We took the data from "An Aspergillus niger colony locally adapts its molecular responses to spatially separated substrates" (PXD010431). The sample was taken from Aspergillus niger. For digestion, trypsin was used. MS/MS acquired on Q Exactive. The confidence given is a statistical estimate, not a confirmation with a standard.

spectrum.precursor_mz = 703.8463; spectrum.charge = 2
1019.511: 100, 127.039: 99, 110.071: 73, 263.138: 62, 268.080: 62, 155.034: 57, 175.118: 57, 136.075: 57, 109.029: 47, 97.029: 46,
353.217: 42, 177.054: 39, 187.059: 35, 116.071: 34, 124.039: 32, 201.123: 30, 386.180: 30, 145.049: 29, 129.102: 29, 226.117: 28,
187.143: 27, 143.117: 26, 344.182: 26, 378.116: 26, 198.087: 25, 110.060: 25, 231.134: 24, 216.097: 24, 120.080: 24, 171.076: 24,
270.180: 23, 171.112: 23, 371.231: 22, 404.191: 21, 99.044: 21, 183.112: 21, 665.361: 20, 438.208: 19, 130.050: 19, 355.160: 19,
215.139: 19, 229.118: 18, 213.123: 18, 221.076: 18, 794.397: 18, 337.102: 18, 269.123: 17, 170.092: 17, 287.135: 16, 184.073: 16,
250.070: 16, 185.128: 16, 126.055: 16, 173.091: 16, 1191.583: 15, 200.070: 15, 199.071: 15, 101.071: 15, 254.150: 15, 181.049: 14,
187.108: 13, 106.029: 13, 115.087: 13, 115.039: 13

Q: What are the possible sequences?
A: QSATPQELYVDR [0.99]

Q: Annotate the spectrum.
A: [(101.071, "a1+"), (136.075, "immonium Y"), (175.118, "y1+"), (198.087, "b2-H2O+"), (199.071, "b2-NH3+"), (216.097, "b2+"), (269.123, "b3-H2O+"), (287.135, "b3+"), (355.160, "int(PQE)"), (665.361, "y5+"), (794.397, "y6+"), (1019.511, "y8+"), (1191.583, "y10+")]

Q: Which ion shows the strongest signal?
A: m/z 1019.511 is y8+: the last 8 residues (PQELYVDR), charge 1+.

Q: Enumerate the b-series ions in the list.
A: b2 and b3.

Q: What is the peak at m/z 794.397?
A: The peak at m/z 794.397 is the ion y6+, which here means the last 6 residues (ELYVDR), charge 1+.

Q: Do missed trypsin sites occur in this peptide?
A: None.